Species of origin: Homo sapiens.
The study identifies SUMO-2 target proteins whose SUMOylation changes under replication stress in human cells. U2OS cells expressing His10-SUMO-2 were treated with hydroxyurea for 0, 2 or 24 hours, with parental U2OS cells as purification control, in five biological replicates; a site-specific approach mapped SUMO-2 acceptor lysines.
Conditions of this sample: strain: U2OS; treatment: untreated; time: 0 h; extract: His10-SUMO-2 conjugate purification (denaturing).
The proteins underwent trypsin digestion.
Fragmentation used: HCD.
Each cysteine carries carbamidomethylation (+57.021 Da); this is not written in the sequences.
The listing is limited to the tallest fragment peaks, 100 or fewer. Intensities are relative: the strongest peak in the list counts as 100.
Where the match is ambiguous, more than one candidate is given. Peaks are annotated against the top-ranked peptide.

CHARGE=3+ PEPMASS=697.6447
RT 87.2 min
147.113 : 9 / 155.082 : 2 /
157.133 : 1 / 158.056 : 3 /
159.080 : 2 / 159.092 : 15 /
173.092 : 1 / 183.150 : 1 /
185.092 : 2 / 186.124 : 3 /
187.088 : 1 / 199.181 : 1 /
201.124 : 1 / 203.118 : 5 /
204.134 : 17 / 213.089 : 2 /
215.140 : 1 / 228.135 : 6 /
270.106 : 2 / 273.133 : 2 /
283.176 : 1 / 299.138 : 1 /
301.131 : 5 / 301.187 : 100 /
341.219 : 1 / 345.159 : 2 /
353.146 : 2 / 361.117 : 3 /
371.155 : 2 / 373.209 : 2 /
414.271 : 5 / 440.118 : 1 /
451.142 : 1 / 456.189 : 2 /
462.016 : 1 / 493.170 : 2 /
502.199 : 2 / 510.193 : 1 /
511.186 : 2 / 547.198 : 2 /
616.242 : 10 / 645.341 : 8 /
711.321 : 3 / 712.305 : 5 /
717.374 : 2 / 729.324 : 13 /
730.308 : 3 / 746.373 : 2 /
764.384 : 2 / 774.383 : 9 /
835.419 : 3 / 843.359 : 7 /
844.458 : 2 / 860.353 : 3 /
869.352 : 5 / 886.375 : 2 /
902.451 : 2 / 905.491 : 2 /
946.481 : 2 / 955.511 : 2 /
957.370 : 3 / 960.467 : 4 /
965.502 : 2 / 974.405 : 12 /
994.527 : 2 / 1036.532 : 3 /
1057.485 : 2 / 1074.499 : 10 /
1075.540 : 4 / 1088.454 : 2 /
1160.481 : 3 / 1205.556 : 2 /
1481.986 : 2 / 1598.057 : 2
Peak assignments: 147.113 = y1 +K, 204.134 = y2 +G, 301.187 = y3 +P, 414.271 = y4 +I, 645.341 = y6 +CA, 774.383 = y7 +E, 960.467 = y8 +W, 1074.499 = y9 +N, 1205.556 = y10 +M, 158.056 = b1 +(carb)-N, 886.375 = b8, 186.124 = y2-H2O, 283.176 = y3-H2O, 1057.485 = y9-NH3, 510.193 = b5-H2O, 869.352 = b8-NH3, 155.082 = int(PG), 185.092 = int(PD-CO), 213.089 = int(PD), 228.135 = int(NL), 270.106 = int(PDG), 273.133 = int(NW-CO), 301.131 = int(NW), 345.159 = int(CAI), 361.117 = int(ECA), 371.155 = int(PDGT), 502.199 = int(PDGTM), 547.198 = int(WECA), 616.242 = int(PDGTMN), 159.092 = immonium W
Peptide candidates:
  (carb)-NPDGTMNLMNWECAIPGK | firm, 99%
Molecular formula: C87H135N25O29S3; Protein match: SUMO-conjugating enzyme UBC9 (UBE2I, P63279); Residues: 31-48; Taxon: Homo sapiens; Measured neutral mass: 2089.912 Da; Order not shown by the fragments: P2-L8, C13-A14